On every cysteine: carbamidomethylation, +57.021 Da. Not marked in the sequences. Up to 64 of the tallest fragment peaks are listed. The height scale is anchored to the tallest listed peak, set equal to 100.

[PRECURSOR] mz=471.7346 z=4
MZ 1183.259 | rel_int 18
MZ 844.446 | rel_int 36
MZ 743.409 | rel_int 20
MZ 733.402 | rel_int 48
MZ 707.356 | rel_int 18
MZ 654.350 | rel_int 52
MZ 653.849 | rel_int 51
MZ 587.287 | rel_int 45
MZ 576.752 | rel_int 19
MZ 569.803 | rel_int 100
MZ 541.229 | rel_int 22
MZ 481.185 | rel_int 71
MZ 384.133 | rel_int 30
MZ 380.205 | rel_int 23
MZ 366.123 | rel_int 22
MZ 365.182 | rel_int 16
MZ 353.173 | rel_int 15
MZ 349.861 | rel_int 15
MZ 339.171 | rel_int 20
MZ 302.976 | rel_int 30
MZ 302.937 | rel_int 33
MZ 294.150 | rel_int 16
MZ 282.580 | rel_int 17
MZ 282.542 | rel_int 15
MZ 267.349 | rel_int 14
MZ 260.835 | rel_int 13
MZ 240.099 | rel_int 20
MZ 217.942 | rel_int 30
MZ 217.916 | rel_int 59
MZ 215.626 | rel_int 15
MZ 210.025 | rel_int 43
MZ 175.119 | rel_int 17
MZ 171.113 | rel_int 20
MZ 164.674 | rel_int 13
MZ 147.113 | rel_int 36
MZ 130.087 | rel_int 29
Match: HMDPPPAPVQDRSPSPR
Confidence: 0.90
Alternative assignments: none in contention
Mods: none
Elemental formula: C80H126N26O25S
Calculated monoisotopic mass: 1882.9108 Da
Precursor error: -0.8 ppm
Share of listed intensity explained: 35%
Bonds covered: 5 of 16
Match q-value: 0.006
Species: Homo sapiens
Order not shown by the fragments: H1-D3, P6-A7, P8-P16
Interpreted peaks:
MZ 1183.259 | rel_int 18 | ion ?
MZ 844.446 | rel_int 36 | ion ?
MZ 743.409 | rel_int 20 | ion ?
MZ 733.402 | rel_int 48 | ion ?
MZ 707.356 | rel_int 18 | ion ?
MZ 654.350 | rel_int 52 | ion y12^2+i
MZ 653.849 | rel_int 51 | ion y12^2
MZ 587.287 | rel_int 45 | ion ?
MZ 576.752 | rel_int 19 | ion ?
MZ 569.803 | rel_int 100 | ion y10^2
MZ 541.229 | rel_int 22 | ion ?
MZ 481.185 | rel_int 71 | ion b4
MZ 384.133 | rel_int 30 | ion b3
MZ 380.205 | rel_int 23 | ion y10^3
MZ 366.123 | rel_int 22 | ion b3-H2O
MZ 365.182 | rel_int 16 | ion ?
MZ 353.173 | rel_int 15 | ion ?
MZ 349.861 | rel_int 15 | ion ?
MZ 339.171 | rel_int 20 | ion ?
MZ 302.976 | rel_int 30 | ion ?
MZ 302.937 | rel_int 33 | ion ?
MZ 294.150 | rel_int 16 | ion ?
MZ 282.580 | rel_int 17 | ion ?
MZ 282.542 | rel_int 15 | ion ?
MZ 267.349 | rel_int 14 | ion ?
MZ 260.835 | rel_int 13 | ion ?
MZ 240.099 | rel_int 20 | ion ?
MZ 217.942 | rel_int 30 | ion ?
MZ 217.916 | rel_int 59 | ion ?
MZ 215.626 | rel_int 15 | ion ?
MZ 210.025 | rel_int 43 | ion ?
MZ 175.119 | rel_int 17 | ion y1
MZ 171.113 | rel_int 20 | ion ?
MZ 164.674 | rel_int 13 | ion ?
MZ 147.113 | rel_int 36 | ion ?
MZ 130.087 | rel_int 29 | ion ?

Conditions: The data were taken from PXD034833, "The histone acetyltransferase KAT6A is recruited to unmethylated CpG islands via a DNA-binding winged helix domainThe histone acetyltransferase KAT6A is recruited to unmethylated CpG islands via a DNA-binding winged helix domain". Sample organism: Homo sapiens. Experimental condition: strain: HEK293; material: cells; extract: FLAG immunoprecipitation. Digestion was done with trypsin. The instrument in this experiment was Q Exactive HF; ions were fragmented by HCD.